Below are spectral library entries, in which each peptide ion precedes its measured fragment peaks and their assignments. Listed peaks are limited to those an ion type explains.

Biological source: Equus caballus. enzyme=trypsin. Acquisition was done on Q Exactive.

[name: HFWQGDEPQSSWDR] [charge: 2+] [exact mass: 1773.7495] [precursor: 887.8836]
# m/z (Th)	rel_int	annotation
159.092	0.113	Imm-W
175.119	0.479	y1
257.140	0.990	a2
285.134	1.000	b2
453.203	0.177	b3-H2O
471.214	0.112	b3
875.401	0.354	y7
1004.443	0.231	y8
1176.484	0.193	y10
1287.524	0.100	y11-NH3
1304.553	0.147	y11
1490.625	0.337	y12
1637.687	0.125	y13
END
ID confidence: high

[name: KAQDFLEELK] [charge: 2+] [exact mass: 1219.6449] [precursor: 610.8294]
# m/z (Th)	rel_int	annotation
130.086	0.880	y1-NH3
147.113	1.000	y1
183.113	0.182	b2-NH3
200.103	0.146	int(AQ)
200.139	0.165	b2
243.134	0.218	int(LE)
259.093	0.241	int(EE)
260.197	0.673	y2
263.103	0.157	int(DF)
310.187	0.141	b3-H2O
311.171	0.155	b3-NH3
315.129	0.179	int(AQD)
371.228	0.332	y3-H2O
372.177	0.260	int(LEE)
376.186	0.136	int(DFL)
389.238	0.157	y3
391.161	0.166	int(QDF)
443.225	0.142	b4
518.283	0.271	y4
631.365	0.158	y5
703.376	0.154	b6
778.436	0.170	y6
832.418	0.195	b7
893.464	0.139	y7
961.464	0.193	b8
1004.500	0.154	y8-NH3
1092.557	0.294	y9
END
ID confidence: high

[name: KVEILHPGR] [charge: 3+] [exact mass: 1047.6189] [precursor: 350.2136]
# m/z (Th)	rel_int	annotation
155.081	0.062	int(PG)
158.092	0.141	y1-NH3
175.119	0.750	y1
201.123	0.164	int(VE-CO)
211.144	0.045	b2-NH3
215.115	0.064	y2-NH3
215.139	0.149	int(EI-CO)
223.155	0.208	int(LH-CO)
229.118	0.247	int(VE)
232.140	0.163	y2
243.133	0.052	int(EI)
251.150	0.152	int(LH)
311.182	0.043	y3-H2O
312.167	0.162	y3-NH3
329.193	1.000	y3
340.186	0.118	b3-NH3
342.203	0.062	int(VEI)
364.234	0.041	int(ILH)
453.271	0.087	b4-NH3
466.252	0.241	y4
470.297	0.041	b4
579.337	0.214	y5
692.419	0.074	y6
821.463	0.046	y7
END
ID confidence: high